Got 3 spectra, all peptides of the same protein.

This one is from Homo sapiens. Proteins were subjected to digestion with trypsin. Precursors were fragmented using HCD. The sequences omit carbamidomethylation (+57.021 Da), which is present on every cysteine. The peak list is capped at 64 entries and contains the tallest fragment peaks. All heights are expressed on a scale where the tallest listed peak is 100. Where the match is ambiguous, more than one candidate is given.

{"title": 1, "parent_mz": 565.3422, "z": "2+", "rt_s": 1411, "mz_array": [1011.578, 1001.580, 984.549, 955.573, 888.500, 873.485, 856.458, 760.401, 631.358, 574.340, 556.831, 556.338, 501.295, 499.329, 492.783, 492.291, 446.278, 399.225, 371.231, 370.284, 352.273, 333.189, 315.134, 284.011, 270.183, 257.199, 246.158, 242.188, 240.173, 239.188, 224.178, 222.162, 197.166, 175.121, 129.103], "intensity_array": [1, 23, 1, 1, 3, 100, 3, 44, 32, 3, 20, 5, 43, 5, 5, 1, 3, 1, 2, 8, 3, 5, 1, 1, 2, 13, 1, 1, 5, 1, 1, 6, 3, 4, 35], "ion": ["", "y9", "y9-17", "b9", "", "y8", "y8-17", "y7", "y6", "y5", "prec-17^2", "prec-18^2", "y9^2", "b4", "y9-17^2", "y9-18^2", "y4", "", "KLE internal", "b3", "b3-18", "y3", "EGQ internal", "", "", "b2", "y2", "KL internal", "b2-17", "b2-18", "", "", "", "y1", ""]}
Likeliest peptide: KKLEGQISAR
Probability correct: 99%

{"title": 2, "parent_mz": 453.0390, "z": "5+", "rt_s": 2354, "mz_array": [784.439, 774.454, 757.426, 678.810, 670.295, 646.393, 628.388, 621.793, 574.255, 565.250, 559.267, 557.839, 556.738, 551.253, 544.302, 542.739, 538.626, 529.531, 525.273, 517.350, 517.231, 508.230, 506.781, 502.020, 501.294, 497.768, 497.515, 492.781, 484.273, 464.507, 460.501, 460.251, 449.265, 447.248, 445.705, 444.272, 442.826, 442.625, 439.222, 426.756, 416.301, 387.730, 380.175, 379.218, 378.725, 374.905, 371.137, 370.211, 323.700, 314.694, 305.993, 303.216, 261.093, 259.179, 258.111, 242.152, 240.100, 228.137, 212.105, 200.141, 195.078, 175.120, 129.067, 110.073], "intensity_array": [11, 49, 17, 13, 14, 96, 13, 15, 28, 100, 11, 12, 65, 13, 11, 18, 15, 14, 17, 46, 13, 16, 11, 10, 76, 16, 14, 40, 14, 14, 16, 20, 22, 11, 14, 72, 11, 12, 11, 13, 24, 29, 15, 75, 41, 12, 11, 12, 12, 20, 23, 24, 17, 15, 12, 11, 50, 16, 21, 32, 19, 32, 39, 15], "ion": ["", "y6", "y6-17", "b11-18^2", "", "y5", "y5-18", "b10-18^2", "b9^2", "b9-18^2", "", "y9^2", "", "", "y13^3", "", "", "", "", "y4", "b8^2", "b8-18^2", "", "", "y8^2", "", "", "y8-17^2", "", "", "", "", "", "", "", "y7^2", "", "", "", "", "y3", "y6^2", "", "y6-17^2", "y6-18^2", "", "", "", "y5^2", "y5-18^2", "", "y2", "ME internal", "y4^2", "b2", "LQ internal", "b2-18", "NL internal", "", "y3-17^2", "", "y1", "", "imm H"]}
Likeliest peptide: EQMELHHQNLNLQETLKR
Probability correct: 99%

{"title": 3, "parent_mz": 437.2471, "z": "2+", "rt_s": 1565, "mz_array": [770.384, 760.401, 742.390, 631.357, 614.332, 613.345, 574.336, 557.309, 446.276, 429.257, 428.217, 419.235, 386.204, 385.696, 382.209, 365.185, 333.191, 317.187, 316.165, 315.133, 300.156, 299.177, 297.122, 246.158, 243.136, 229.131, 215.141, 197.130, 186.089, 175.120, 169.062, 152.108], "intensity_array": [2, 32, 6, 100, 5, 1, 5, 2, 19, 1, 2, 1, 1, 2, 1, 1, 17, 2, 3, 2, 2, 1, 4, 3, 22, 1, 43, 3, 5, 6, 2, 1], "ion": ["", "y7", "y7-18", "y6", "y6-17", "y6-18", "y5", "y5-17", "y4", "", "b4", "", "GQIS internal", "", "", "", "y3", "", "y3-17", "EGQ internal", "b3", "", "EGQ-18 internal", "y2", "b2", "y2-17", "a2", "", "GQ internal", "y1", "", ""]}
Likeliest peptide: LEGQISAR
Probability correct: 99%

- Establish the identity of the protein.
  Oxidized low-density lipoprotein receptor 1 (OLR1, P78380).

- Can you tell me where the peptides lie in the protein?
  KKLEGQISAR (79-88), LEGQISAR (81-88), EQMELHHQNLNLQETLKR (119-136).

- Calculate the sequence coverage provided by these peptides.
  Covered: 28 of 273 residues = 10%.